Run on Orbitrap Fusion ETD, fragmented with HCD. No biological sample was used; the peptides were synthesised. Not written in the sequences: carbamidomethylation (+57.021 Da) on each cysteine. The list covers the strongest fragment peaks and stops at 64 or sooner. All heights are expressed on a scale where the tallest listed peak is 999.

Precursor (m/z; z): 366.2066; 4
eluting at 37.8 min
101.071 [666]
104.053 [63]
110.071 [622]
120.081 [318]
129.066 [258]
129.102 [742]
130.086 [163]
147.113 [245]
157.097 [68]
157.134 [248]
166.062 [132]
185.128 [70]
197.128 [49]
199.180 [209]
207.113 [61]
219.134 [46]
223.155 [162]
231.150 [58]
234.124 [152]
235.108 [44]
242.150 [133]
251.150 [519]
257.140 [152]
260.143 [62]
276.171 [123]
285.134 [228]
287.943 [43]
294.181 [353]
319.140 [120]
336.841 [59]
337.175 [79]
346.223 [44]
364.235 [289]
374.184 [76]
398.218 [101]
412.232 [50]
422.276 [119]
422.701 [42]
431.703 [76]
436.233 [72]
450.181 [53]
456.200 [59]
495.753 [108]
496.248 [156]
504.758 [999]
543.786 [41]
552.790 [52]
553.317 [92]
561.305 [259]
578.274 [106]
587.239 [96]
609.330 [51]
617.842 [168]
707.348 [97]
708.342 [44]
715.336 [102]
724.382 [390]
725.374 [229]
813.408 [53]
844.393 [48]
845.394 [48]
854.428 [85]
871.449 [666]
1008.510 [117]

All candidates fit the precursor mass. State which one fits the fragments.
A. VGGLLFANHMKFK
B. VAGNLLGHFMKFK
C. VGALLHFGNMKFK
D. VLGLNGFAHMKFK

VGALLHFGNMKFK, listed as C.

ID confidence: 0.99
Peak identities:
GA-CO internal: 101.071
imm. M: 104.053
imm. H: 110.071
imm. F: 120.081
GA internal: 129.066
a2: 129.102
y1-NH3: 130.086
y1: 147.113
b2: 157.097
AL-CO internal: 157.134
AL internal: 185.128
LH-CO internal: 223.155
GAL internal: 242.150
LH internal: 251.150
HF-CO internal: 257.140
MK internal: 260.143
y2-H2O: 276.171
HF internal: 285.134
y2: 294.181
FGN internal: 319.140
y8+++: 336.841
LLH internal: 364.235
NMK internal: 374.184
LHF internal: 398.218
y10+++: 412.232
y3: 422.276
y7++: 436.233
FGNM internal: 450.181
HFGN internal: 456.200
y8-NH3++: 496.248
y8++: 504.758
y9-NH3++: 552.790
y4: 553.317
y9++: 561.305
y10-NH3++: 609.330
y10++: 617.842
y6: 724.382
y6 13C: 725.374
y7-NH3: 854.428
y7: 871.449
y8: 1008.510